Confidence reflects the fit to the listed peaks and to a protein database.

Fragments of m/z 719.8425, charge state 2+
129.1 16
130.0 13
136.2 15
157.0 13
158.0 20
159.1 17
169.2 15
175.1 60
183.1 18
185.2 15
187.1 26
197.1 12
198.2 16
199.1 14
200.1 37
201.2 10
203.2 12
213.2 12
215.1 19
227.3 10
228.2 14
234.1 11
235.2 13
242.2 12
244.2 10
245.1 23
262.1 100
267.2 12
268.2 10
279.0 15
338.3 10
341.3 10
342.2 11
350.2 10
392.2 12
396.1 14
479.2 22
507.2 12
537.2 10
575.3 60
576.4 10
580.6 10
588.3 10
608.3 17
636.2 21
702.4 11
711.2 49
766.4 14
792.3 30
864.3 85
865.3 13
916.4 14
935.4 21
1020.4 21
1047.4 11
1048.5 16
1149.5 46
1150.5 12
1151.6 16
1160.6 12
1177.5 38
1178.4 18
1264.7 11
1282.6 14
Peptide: NLQEEIDALESR + a sodium ion in place of a proton (+21.982 Da) (site open), fairly confident
Species: Homo sapiens
Observed mass: 1437.670 Da
Marked peaks:
157.0: y1-H2O
175.1: y1
200.1: a2
228.2: b2
245.1: y2-NH3
262.1: y2
338.3: b3-H2O
479.2: a4
507.2: b4
575.3: y5
576.4: y5 iso1
608.3: a5
636.2: b5
711.2: precursor-H2O²⁺
864.3: b7
865.3: b7 iso1
935.4: b8
1048.5: b9
1149.5: a10
1160.6: b10-NH3
1177.5: b10
1178.4: b10 iso1
1264.7: b11

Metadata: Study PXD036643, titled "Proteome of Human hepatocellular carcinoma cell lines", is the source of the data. The sample under study is from Homo sapiens. Proteins were cut into peptides with trypsin. For these measurements the instrument was Q Exactive HF and fragmentation was done by HCD. Fragment m/z values are accurate only to about 0.5.